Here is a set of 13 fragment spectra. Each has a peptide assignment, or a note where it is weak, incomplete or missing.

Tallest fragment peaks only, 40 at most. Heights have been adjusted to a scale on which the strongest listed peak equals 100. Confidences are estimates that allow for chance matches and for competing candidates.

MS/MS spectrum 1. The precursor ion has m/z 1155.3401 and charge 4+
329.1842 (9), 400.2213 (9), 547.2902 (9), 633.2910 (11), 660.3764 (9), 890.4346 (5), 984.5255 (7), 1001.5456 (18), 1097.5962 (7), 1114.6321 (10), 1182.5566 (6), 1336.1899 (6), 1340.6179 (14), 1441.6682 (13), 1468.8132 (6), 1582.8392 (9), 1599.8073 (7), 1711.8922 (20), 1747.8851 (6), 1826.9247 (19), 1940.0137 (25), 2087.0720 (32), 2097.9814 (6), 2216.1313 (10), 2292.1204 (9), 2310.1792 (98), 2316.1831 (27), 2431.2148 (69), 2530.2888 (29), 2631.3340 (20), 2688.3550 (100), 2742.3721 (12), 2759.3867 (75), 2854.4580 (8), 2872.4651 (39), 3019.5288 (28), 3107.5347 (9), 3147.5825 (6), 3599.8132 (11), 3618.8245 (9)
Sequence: TNIAFLQNVLNN[+0.9840]QQFLAGTVDTQFIDENPELFQLRPAQNR [tentative, 40%] or TNIAFLQNVLN[+0.9840]NQQFLAGTVDTQFIDENPELFQLRPAQNR [doubtful, 35%] or TNIAFLQNVLNNQQFLAGTVDTQFIDENPELFQLRPAQNR with an M+1 precursor [doubtful, 15%]
Peak identities (first sequence): 1468.8132 -> y12; 1582.8392 -> y13; 1711.8922 -> y14; 1826.9247 -> y15; 1940.0137 -> y16; 2087.0720 -> y17; 2316.1831 -> y19; 2431.2148 -> y20; 2530.2888 -> y21; 2631.3340 -> y22; 2688.3550 -> y23; 2759.3867 -> y24; 2872.4651 -> y25; 3019.5288 -> y26; 3147.5825 -> y27; 329.1842 -> b3; 400.2213 -> b4; 547.2902 -> b5; 660.3764 -> b6; 1001.5456 -> b9; 1114.6321 -> b10; 1599.8073 -> b14; 2742.3721 -> y24-NH3; 2854.4580 -> y25-H2O; 3599.8132 -> y31-H2O; 984.5255 -> b9-NH3; 1097.5962 -> b10-NH3; 3618.8245 -> b32-H2O

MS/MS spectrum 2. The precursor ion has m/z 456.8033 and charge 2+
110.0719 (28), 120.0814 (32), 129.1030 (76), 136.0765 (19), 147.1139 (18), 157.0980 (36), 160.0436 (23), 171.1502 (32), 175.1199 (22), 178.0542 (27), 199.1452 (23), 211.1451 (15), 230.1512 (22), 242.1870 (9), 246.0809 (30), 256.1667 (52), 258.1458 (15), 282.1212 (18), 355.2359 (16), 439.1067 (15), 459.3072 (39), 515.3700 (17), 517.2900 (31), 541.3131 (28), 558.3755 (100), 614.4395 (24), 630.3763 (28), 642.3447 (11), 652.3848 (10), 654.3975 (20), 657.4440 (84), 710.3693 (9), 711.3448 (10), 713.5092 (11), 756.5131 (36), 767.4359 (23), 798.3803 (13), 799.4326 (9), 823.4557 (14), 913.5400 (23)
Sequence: GVVVVIK[+43.0058]R [fairly confident, 90%]
Mods: carbamylation on K7
Theoretical neutral mass: 911.5916 Da
Residues the ladder does not order: G1-V2, I6-K7
Peak identities: 175.1199 -> y1; 459.3072 -> y3; 558.3755 -> y4; 657.4440 -> y5; 756.5131 -> y6; 157.0980 -> b2; 256.1667 -> b3; 355.2359 -> b4; 129.1030 -> a2; 171.1502 -> internal VV-CO; 199.1452 -> internal VV

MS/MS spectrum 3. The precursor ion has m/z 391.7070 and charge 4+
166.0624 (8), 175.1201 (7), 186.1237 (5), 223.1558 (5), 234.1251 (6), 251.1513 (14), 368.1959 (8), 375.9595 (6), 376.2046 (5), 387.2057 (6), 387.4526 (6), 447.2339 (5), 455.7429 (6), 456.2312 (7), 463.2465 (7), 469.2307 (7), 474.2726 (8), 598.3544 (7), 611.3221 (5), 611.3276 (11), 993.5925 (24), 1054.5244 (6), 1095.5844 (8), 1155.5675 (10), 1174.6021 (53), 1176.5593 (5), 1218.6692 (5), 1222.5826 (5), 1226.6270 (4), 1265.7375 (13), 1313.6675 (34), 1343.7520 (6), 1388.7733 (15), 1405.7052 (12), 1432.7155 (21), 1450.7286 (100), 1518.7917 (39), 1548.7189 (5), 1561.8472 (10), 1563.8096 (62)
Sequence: LHSMK[+57.0215]EGIHAQQK [leaning, 70%]
Peak identities: 474.2726 -> y4; 611.3276 -> y5; 455.7429 -> y8++; 1095.5844 -> y9; 1226.6270 -> y10; 1313.6675 -> y11; 1450.7286 -> y12; 251.1513 -> b2; 447.2339 -> y8-NH3++; 1432.7155 -> y12-H2O; 223.1558 -> a2; 387.2057 -> precursor-H2O++++; 387.4526 -> precursor-NH3++++; 1563.8096 -> precursor

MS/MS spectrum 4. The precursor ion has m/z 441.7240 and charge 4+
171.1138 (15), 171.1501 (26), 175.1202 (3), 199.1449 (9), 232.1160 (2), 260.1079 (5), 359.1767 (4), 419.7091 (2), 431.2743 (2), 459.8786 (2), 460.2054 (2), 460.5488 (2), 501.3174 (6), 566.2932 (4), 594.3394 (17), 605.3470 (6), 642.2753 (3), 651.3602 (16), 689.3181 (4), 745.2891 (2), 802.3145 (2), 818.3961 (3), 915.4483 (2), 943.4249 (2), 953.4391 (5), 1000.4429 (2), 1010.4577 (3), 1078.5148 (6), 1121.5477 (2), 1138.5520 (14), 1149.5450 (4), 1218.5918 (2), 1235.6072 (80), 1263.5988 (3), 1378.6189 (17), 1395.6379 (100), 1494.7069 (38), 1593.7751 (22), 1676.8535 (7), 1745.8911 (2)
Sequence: AVVVC[+57.0215]PK[+57.0215]DEDYKQR [tentative, 60%] or AVVVC[+57.0215]PKD[+57.0215]EDYKQR [doubtful, 10%]
The fragments leave the site open.
Peak identities (first sequence): 175.1202 -> y1; 431.2743 -> y3; 594.3394 -> y4; 419.7091 -> y6++; 953.4391 -> y7; 1138.5520 -> y8; 1235.6072 -> y9; 1395.6379 -> y10; 1494.7069 -> y11; 1593.7751 -> y12; 171.1138 -> b2; 1218.5918 -> y9-NH3; 1378.6189 -> y10-NH3; 689.3181 -> y10-H2O++; 171.1501 -> internal VV-CO; 199.1449 -> internal VV; 260.1079 -> internal VC[+57.0215]; 359.1767 -> internal VVC[+57.0215]; 642.2753 -> internal PK[+57.0215]DED

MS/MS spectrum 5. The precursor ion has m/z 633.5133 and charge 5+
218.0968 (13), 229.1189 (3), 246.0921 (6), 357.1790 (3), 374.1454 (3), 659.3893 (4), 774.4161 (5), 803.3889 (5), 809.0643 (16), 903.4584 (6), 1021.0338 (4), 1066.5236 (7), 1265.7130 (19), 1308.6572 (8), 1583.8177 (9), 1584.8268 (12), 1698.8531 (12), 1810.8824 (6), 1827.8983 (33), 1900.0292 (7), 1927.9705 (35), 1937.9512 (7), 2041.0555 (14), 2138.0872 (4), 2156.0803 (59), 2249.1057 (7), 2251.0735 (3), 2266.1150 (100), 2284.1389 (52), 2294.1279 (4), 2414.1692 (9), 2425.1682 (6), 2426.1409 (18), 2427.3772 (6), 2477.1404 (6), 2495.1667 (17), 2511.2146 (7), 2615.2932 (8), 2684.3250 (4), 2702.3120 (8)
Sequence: unassigned

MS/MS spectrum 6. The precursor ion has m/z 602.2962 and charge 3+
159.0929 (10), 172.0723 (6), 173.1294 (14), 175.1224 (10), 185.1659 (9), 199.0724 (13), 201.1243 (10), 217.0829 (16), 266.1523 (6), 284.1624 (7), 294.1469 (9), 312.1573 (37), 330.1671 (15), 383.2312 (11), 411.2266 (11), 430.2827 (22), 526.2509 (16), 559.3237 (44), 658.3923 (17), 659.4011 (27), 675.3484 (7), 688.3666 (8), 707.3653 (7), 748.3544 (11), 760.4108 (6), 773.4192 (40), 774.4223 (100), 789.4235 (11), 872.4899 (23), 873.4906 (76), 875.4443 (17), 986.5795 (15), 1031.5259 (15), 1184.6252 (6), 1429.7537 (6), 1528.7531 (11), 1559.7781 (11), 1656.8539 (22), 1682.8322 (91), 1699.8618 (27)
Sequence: [+57.0215]-GPDGLTAFEATDNQAIK [doubtful, 35%]
Peak identities: 688.3666 -> y6; 789.4235 -> y7

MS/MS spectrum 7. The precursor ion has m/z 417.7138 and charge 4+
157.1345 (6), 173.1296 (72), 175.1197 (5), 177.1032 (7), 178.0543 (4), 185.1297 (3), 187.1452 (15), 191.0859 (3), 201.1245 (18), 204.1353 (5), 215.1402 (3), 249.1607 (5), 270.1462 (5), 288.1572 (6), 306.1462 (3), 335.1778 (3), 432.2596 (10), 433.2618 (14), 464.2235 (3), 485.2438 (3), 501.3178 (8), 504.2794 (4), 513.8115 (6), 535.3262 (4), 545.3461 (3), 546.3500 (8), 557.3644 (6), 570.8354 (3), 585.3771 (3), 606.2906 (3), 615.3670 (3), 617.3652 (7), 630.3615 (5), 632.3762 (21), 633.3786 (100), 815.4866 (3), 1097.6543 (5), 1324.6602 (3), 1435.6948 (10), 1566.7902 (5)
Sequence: TIEKFEK[+57.0215]EAAEMGK [doubtful, 15%] or TIEK[+57.0215]FEKEAAEMGK [doubtful, 15%]
The fragments leave the site open.
Peak identities (first sequence): 204.1353 -> y2; 335.1778 -> y3; 464.2235 -> y4; 606.2906 -> y6; 1324.6602 -> y11; 485.2438 -> y12+++; 1566.7902 -> y13; 215.1402 -> b2; 1435.6948 -> y12-H2O; 187.1452 -> a2

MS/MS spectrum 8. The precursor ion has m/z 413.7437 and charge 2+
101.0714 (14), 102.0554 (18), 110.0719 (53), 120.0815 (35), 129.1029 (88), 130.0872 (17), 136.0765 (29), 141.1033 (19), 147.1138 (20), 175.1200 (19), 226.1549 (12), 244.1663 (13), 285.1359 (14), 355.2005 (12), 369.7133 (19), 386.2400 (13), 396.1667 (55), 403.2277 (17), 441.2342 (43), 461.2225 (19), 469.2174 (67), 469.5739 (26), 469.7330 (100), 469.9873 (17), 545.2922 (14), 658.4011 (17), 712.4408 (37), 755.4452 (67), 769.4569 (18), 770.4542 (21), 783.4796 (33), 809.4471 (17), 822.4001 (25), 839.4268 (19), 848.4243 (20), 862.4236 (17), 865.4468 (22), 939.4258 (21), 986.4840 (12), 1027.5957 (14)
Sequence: [+43.0058]-APTKAAPK [doubtful, 25%] or APTK[+43.0058]AAPK [doubtful, 15%]
The fragments leave the site open.
Peak identities (first sequence): 147.1138 -> y1; 244.1663 -> y2; 386.2400 -> y4; 712.4408 -> y7; 129.1029 -> y1-H2O; 130.0872 -> y1-NH3; 226.1549 -> y2-H2O

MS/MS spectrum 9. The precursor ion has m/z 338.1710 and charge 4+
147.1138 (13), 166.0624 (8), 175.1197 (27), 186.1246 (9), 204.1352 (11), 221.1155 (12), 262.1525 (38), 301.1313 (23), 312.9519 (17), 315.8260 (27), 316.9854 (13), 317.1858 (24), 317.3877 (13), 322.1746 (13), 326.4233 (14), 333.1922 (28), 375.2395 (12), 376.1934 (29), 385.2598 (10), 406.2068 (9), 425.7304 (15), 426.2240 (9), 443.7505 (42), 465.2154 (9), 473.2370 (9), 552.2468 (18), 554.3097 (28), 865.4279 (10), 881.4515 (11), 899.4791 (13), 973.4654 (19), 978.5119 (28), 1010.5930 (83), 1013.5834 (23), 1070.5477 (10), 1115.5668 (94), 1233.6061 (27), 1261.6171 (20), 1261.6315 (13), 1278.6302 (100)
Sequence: AYHLQK[+57.0215]STC[+57.0215]GK [tentative, 60%] or [+57.0215]-AYHLQKSTC[+57.0215]GK [doubtful, 10%]
The fragments leave the site open.
Peak identities (first sequence): 147.1138 -> y1; 204.1352 -> y2; 465.2154 -> y4; 552.2468 -> y5; 865.4279 -> y7; 978.5119 -> y8; 1115.5668 -> y9; 1278.6302 -> y10; 186.1246 -> y2-H2O; 1261.6171 -> y10-NH3

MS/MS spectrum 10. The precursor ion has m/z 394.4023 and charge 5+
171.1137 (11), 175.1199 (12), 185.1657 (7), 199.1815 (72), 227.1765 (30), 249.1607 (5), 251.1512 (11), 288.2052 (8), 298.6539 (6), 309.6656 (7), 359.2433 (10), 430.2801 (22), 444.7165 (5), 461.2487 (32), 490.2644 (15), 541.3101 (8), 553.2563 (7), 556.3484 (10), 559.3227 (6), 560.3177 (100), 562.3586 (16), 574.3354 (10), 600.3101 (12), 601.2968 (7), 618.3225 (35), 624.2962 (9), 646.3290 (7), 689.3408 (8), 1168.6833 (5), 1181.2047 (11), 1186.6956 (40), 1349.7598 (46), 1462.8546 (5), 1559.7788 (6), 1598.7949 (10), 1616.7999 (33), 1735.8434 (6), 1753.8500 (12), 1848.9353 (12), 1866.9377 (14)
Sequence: TLHPDLGTDKDK[+57.0215]EQWK [doubtful, 10%] or TLHPDLGTDK[+57.0215]DKEQWK [doubtful, 10%] or [+57.0215]-TLHPDLGTDKDKEQWK [doubtful, 10%]
The fragments leave the site open.
Peak identities (first sequence): 461.2487 -> y3; 646.3290 -> y10++; 1616.7999 -> y13; 1753.8500 -> y14; 1866.9377 -> y15; 1598.7949 -> y13-H2O; 1735.8434 -> y14-H2O; 1848.9353 -> y15-H2O

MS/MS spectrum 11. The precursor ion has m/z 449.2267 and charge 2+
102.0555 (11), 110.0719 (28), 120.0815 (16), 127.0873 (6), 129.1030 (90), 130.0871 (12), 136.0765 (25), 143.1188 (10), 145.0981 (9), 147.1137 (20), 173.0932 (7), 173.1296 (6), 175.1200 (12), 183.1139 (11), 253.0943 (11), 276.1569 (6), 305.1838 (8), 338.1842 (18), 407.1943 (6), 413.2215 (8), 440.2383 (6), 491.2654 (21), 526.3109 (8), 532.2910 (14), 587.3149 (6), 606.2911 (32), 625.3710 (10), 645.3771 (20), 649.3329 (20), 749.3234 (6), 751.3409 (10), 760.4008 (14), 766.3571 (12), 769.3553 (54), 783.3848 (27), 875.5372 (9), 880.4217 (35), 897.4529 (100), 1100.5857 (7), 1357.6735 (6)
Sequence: KYN[+0.9840]WSAK [confident, 99%]
Mods: deamidation on N3
Theoretical neutral mass: 896.4392 Da
Residues the ladder does not order: S5-A6
Peak identities: 147.1137 -> y1; 305.1838 -> y3; 491.2654 -> y4; 606.2911 -> y5; 769.3553 -> y6; 407.1943 -> b3; 751.3409 -> b6; 129.1030 -> y1-H2O; 130.0871 -> y1-NH3; 897.4529 -> precursor; 136.0765 -> imm Y

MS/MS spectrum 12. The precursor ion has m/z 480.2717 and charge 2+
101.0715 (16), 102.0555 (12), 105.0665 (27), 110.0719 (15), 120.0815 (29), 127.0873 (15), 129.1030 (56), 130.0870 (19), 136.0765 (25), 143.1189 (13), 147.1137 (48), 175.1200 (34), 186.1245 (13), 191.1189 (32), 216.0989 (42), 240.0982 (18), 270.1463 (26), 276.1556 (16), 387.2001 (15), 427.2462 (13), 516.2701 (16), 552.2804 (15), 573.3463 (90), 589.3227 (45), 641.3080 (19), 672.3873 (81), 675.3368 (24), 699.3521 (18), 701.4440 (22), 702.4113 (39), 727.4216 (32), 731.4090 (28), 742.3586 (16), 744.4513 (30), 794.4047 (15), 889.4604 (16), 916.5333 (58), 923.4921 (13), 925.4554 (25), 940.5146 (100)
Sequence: SQK[+43.0058]PVMVK [tentative, 40%]
Peak identities: 147.1137 -> y1; 573.3463 -> y5; 744.4513 -> y6; 216.0989 -> b2; 387.2001 -> b3; 129.1030 -> y1-H2O; 130.0870 -> y1-NH3; 727.4216 -> y6-NH3; 101.0715 -> imm Q

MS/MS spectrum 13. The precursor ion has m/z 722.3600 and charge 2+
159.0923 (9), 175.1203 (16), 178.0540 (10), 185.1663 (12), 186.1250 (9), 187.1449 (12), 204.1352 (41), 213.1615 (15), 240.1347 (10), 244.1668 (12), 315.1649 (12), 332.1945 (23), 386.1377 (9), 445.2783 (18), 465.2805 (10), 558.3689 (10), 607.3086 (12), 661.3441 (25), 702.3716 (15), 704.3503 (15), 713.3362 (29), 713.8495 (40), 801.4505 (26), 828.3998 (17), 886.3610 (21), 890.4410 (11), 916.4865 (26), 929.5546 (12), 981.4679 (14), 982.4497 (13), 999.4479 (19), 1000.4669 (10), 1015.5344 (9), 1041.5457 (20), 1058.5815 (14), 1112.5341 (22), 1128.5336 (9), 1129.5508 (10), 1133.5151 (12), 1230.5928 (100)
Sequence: C[+39.9949]LEEKNEILQGK [leaning, 70%]
Peak identities: 204.1352 -> y2; 332.1945 -> y3; 445.2783 -> y4; 558.3689 -> y5; 801.4505 -> y7; 929.5546 -> y8; 465.2805 -> y8++; 1058.5815 -> y9; 386.1377 -> b3; 886.3610 -> b7; 999.4479 -> b8; 1112.5341 -> b9; 186.1250 -> y2-H2O; 315.1649 -> y3-NH3; 1041.5457 -> y9-NH3; 713.8495 -> precursor-NH3++

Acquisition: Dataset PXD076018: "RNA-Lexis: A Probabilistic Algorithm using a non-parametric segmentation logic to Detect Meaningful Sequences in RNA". Material from Homo sapiens was analysed. For digestion, trypsin was used. Instrument: Orbitrap Exploris 480. The software merged each recognised isotope cluster into one peak at charge 1.